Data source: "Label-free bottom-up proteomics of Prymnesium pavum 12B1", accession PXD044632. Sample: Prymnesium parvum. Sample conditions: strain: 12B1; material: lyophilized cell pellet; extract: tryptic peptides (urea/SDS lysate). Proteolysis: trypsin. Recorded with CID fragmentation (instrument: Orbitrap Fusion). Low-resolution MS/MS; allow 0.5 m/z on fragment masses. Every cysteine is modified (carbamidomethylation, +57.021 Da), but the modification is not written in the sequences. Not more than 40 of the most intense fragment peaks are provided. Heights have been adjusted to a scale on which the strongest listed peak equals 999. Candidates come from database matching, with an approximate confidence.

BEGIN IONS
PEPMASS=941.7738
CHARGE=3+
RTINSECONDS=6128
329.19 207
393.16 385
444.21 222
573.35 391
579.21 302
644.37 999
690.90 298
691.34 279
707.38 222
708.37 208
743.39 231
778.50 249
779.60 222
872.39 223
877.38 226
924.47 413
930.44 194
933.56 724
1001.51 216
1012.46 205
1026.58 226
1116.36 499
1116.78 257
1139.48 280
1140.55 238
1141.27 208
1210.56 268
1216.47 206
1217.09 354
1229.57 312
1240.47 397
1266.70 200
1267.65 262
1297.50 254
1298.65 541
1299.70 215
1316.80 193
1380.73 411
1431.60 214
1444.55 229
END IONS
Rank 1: (pyro)-QSRPLNVSSISNLFSASDDDKADSMR [fairly high, 90%]
Elemental formula: C116H187N35O45S; Monoisotopic mass: 2822.3141 Da; Share of listed intensity explained: 30%; Measured neutral mass: 2822.300 Da
Fragment ions:
m/z 924.47: a(9)+
m/z 393.16: y(3)+
m/z 579.21: y(5)+
m/z 1139.48: y(10)+
m/z 1210.56: y(11)+
m/z 1297.50: y(12)+
m/z 778.50: b(7)+
m/z 1140.55: y(10)+ isotope
m/z 1444.55: y(13)+
m/z 877.38: b(17)-H2O++
m/z 707.38: y(6)+
m/z 1001.51: b(19)++
m/z 1216.47: b(23)++
m/z 1266.70: b(12)+